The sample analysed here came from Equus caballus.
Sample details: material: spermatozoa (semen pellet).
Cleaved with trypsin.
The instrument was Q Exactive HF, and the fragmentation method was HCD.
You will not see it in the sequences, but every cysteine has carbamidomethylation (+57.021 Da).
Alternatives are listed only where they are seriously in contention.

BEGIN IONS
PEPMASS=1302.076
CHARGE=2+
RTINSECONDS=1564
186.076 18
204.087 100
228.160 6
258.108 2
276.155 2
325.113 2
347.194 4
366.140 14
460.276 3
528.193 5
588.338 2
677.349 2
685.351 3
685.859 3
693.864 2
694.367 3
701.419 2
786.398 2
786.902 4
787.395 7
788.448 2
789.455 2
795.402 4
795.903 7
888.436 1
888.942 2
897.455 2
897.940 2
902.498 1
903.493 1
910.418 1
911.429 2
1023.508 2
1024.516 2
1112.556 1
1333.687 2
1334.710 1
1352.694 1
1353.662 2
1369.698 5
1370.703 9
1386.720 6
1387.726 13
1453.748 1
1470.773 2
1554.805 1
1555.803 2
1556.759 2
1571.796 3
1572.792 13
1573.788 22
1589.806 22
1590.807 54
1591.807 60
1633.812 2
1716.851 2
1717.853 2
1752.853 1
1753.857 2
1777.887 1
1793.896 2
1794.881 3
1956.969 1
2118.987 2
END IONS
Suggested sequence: QELN[Glycan:HexNAc2Hex5]NSLQLAEK
How sure: 90%
Intensity explained: 45% | Protein match: Clusterin (CLU, Q29482) | Protein's organism: Equus caballus | Residues whose order the peaks leave open: Q1-E2, L3-N4, E11-K12
Annotated peaks: 276.16 (y2), 347.19 (y3), 460.28 (y4), 588.34 (y5), 701.42 (y6), 788.45 (y7), 902.50 (y8), 258.11 (b2), 910.42 (b8-NH3), 1023.51 (b9-NH3), 186.08 (HexNAc-H2O), 204.09 (HexNAc), 366.14 (HexHexNAc), 528.19 (Hex2HexNAc), 693.86 (Y0(2+)), 795.40 (Y1(2+)), 1386.72 (Y0), 1589.81 (Y1), 694.37 (Y0(2+) 13C), 789.46 (y7 13C), 795.90 (Y1(2+) 13C), 903.49 (y8 13C), 1024.52 (b9-NH3 13C)